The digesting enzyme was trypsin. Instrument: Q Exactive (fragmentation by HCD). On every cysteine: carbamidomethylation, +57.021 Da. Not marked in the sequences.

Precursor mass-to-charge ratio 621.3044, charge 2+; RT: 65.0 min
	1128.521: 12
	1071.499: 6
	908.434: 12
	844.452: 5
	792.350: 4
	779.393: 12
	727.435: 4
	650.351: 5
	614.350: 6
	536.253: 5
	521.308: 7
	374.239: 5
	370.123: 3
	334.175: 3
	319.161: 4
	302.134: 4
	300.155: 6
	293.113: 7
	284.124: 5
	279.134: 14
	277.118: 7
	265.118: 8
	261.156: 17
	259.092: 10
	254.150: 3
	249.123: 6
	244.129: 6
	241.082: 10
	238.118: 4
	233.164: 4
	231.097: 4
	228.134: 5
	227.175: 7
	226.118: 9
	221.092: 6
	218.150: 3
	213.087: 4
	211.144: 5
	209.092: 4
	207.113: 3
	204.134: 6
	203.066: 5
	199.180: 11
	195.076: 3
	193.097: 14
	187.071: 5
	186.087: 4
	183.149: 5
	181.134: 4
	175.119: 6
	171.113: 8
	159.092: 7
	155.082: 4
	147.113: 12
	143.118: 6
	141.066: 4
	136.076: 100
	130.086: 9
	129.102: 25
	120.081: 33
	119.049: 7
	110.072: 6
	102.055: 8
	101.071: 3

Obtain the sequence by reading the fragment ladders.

The 2+ precursor ion, m/z 621.3044, has neutral mass 1240.594 Da.

Here is the y series, read from the C-terminus and starting from water plus a proton (19.018):
y1 147.113: +128.095 = K
y2 261.156: +114.043 = N
y3 374.239: +113.083 = L/I
y4 521.308: +147.069 = F
y5 650.351: +129.043 = E
y6 779.393: +129.042 = E
y7 908.434: +129.041 = E
y8 1071.499: +163.065 = Y
y9 1128.521: +57.022 = G
Between the last y ion and the whole peptide (MH+): 113.08 = L/I

The b ions, taken from the N-terminus, build up from a proton (1.007):
b2 171.113: +170.106 = a gap that fits A + V, or G + L/I (order open)
b3 334.175: +163.062 = Y

The match is the peptide LGYEEEFLNK. Its calculated mass is 1240.598 Da. The ladders do not distinguish L from I.

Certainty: almost certain, 99%
Labelled peaks: imm. E 102.06; imm. F 120.08; y1-H2O 129.10; y1-NH3 130.09; imm. Y 136.08; a2 143.12; y1 147.11; b2 171.11; int. GY-CO 193.10; int. GY 221.09; int. LN 228.13; int. EE-CO 231.10; int. EE-H2O 241.08; y2-NH3 244.13; int. EF-CO 249.12; int. EE 259.09; y2 261.16; int. YE-CO 265.12; int. EF 277.12; int. YE 293.11; b3 334.18; y3 374.24; y4 521.31; y8++ 536.25; y5 650.35; y6 779.39; y7 908.43; y8 1071.50; y9 1128.52